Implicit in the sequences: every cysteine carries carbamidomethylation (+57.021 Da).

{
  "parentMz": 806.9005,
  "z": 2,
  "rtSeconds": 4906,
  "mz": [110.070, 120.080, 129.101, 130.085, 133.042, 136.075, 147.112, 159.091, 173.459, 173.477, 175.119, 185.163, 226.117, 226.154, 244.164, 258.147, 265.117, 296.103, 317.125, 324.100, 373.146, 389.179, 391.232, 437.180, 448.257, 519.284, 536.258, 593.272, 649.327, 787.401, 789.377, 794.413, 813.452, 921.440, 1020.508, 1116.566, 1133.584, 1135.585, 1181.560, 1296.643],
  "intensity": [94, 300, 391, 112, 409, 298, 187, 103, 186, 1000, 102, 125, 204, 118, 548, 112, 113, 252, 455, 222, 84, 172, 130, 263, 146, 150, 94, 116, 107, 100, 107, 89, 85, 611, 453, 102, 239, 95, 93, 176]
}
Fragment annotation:
120.080	immonium F
129.101	a2
130.085	y1-NH3
133.042	immonium C(cam)
136.075	immonium Y
147.112	y1
226.154	y2-H2O
244.164	y2
296.103	internal CY-CO
317.125	b3
324.100	internal CY
391.232	y3
437.180	internal CYL
448.257	y4
519.284	y5
593.272	b5
787.401	b7-H2O
921.440	y8
1020.508	y9
1116.566	y10-NH3
1133.584	y10
1296.643	y11
Match: GVCYLVLCEAGFPK
Match probability: 0.99
Modifications: only the fixed ones
Molecular formula: C73H113N17O20S2
Precursor error: +4.7 ppm
Intensity explained: 66%
Taxon: Labeo rohita
Residues the ladder does not order: G1-C3, L7-E9

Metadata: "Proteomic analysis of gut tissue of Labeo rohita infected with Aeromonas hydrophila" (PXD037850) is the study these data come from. Organism: Labeo rohita. Experimental condition: material: intestine tissue; treatment: vehicle (PBS injection); time: 48 hours post infection. Digested with trypsin. Spectra were recorded on Orbitrap Fusion using HCD fragmentation.